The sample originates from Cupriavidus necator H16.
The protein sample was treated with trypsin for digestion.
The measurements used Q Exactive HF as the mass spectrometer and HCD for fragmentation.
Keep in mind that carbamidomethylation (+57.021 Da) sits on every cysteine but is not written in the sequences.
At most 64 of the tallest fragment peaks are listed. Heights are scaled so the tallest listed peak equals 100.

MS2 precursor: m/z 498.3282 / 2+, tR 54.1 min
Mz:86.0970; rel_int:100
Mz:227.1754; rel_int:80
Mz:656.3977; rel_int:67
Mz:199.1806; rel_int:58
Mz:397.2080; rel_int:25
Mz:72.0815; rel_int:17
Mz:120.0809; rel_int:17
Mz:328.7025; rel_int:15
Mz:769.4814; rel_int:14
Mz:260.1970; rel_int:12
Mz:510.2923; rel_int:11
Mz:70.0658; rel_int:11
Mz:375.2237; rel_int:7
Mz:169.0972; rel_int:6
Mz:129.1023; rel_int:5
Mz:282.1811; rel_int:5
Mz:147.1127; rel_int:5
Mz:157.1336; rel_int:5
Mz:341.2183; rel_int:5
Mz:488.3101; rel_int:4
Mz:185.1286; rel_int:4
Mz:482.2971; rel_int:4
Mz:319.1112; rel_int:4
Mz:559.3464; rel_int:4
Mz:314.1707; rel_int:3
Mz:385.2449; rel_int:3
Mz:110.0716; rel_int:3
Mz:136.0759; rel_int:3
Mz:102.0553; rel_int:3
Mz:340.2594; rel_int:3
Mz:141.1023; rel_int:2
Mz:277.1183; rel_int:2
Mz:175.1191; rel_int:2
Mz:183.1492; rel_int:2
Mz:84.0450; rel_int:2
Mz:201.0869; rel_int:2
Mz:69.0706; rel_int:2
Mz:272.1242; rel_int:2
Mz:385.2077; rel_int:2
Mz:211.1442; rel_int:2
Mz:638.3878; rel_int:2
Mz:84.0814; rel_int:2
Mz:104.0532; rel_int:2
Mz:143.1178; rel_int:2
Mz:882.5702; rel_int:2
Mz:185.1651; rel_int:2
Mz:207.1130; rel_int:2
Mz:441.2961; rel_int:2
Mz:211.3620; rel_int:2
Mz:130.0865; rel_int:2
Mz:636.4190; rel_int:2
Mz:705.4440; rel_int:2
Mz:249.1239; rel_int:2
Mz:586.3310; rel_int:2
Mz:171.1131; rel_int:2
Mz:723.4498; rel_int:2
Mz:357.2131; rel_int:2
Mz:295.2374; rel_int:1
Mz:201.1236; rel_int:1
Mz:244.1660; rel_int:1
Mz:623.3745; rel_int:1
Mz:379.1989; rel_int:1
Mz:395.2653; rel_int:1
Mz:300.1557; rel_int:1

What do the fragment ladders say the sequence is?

Precursor (2+) at m/z 498.3282: neutral mass 994.642 Da.

In the y series, reading runs from the C-terminus and begins at water plus a proton (19.018):
y1 147.1127: +128.0949 = K
y2 260.1970: +113.0843 = L/I
y3 375.2237: +115.0267 = D
y4 488.3101: +113.0864 = L/I
y5 559.3464: +71.0363 = A
y6 656.3977: +97.0513 = P
y7 769.4814: +113.0837 = L/I
y8 882.5702: +113.0888 = L/I
Difference between MH+ and the last y ion: 113.08 = L/I

Take a proton (1.007) as the start and read the b series from the N-terminus:
b2 227.1754: +226.1681 = tentatively L/I + L/I
b3 340.2594: +113.0840 = L/I

Result: LLIPAIDLK, 994.643 Da (calculated). Telling L from I takes more than these masses.

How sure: 0.99
Assigned peaks:
ion	m/z
y1	147.11
y2	260.20
y3	375.22
y4	488.31
y5	559.35
y6	656.40
y6^2	328.70
y7	769.48
y7^2	385.24
y8	882.57
b2	227.18
b3	340.26
y1-H2O	129.10
y1-NH3	130.09
y3-H2O	357.21
y6-H2O	638.39
a2	199.18
internal-PA-CO	141.10
internal-AI-CO	157.13
internal-PA	169.10
internal-IP-CO	183.15
internal-AI	185.13
internal-IP	211.14
internal-IPA	282.18
internal-AID	300.16
internal-LIPA	395.27
internal-PAID	397.21
internal-PAIDL	510.29
imm(P)	70.07
imm(K-NH3)	84.08
imm(L/I)	86.10